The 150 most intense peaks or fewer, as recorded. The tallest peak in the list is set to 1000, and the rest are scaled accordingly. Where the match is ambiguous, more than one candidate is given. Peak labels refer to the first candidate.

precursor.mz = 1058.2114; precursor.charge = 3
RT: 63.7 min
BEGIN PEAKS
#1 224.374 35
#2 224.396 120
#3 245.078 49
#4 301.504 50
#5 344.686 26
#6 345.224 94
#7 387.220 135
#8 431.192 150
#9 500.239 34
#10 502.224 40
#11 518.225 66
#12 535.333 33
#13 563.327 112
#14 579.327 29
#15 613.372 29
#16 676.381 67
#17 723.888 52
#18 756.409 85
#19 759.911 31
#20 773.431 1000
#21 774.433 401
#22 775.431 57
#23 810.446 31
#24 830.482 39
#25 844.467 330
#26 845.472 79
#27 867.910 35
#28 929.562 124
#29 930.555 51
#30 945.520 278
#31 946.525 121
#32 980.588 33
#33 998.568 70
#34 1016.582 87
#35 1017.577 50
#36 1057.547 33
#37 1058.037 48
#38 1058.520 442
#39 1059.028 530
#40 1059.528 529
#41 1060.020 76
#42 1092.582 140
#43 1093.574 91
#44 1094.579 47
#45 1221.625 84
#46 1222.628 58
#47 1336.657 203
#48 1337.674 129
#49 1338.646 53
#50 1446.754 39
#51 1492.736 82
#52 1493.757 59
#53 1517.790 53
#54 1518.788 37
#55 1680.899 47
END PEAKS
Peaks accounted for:
y3 +AVR: 345.224
y5 +YA: 579.327
y6 +P: 676.381
y7 +P: 773.431
y7(2+): 387.220
y8 +A: 844.467
y9 +T: 945.520
y10 +F: 1092.582
y11 +E: 1221.625
y12 +D: 1336.657
y14 +GV: 1492.736
b5: 563.327
b8 +PGL: 830.482
b9 +V: 929.562
b10 +S: 1016.582
b14: 1446.754
b14(2+): 723.888
b15 +A: 1517.790
b16 +Y: 1680.899
y7-17: 756.409
b10-18: 998.568
a5: 535.333
DE internal: 245.078
PAFD internal: 431.192
y7 isotope: 774.433
y7 2nd isotope: 775.431
y8 isotope: 845.472
y9 isotope: 946.525
b10 isotope: 1017.577
y11 isotope: 1222.628
b15 isotope: 1518.788
Match: LALQHPGLVSPAFDAYGVDEFTAPPYAAVR [0.99]
PTMs: none
Formula: C148H218N36O42
Error: +3.0 ppm
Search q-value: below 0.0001
Protein's organism: Streptomyces peucetius
Observed mass: 3171.612 Da
Order not shown by the fragments: L1-H5, P6-L8, P11-D14, G17-V18, Y26-A27, A28-R30

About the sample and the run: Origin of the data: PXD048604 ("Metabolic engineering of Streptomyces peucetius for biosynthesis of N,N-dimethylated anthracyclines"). This sample is of Streptomyces peucetius subsp. caesius origin. The enzyme used for digestion was trypsin. The instrument in this experiment was Q Exactive HF; ions were fragmented by HCD.